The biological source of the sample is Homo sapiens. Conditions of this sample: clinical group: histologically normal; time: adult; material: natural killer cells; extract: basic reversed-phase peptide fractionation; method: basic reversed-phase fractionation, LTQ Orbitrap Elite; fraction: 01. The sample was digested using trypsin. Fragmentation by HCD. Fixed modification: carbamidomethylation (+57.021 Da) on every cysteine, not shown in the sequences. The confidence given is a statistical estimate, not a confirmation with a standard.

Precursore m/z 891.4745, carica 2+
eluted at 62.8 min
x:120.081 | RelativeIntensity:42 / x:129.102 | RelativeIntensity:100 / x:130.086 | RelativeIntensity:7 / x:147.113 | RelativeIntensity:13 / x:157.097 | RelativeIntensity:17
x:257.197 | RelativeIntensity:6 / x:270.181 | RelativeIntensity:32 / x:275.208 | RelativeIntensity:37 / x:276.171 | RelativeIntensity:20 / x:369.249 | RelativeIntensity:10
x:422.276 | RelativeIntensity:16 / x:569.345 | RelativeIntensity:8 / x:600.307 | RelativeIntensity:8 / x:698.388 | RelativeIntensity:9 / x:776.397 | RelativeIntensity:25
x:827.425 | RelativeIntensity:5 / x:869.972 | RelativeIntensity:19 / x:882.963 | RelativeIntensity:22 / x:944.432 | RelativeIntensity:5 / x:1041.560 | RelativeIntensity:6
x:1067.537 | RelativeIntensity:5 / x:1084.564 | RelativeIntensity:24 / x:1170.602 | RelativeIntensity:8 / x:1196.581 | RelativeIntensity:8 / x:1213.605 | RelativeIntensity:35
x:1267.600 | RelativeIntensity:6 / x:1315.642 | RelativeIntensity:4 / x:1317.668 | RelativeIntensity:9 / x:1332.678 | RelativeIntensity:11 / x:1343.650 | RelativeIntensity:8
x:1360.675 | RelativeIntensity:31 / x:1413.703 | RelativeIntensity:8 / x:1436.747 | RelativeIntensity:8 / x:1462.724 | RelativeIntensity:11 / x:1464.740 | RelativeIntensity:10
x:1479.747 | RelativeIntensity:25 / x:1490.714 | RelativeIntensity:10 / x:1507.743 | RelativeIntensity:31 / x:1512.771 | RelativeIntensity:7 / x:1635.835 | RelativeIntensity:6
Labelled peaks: 147.113 [y1 +K]; 275.208 [y2 +K]; 422.276 [y3 +F]; 569.345 [y4 +F]; 698.388 [y5 +E]; 600.307 [y9 2+]; 1413.703 [y11 +VD]; 1512.771 [y12 +V]; 157.097 [b1 +[Carbamyl]-L]; 270.181 [b2 +L]; 369.249 [b3 +V]; 1084.564 [b9]; 1213.605 [b10 +E]; 1360.675 [b11 +F]; 1507.743 [b12 +F]; 1635.835 [b13 +K]; 130.086 [y1-NH3]; 257.197 [y2-H2O]; 1067.537 [b9-NH3]; 1196.581 [b10-NH3]; 1343.650 [b11-NH3]; 1490.714 [b12-NH3]; 129.102 [a1]; 1332.678 [a11]; 1479.747 [a12]; 882.963 [p-NH3 2+]; 276.171 [int. FK]; 120.081 [imm. F]
Peptide candidates:
- [Carbamyl]-LLVVDRETDEFFKK (0.99)
Modified residues: carbamylation on the N-terminus
Chemical formula: C81H128N20O25
Theoretical neutral mass: 1780.9360 Da
Backbone bonds with an ion: 9 of 13
Organism: Homo sapiens
Neutral mass: 1780.934 Da
Stretches of unproven order: V4-D5, R6-D9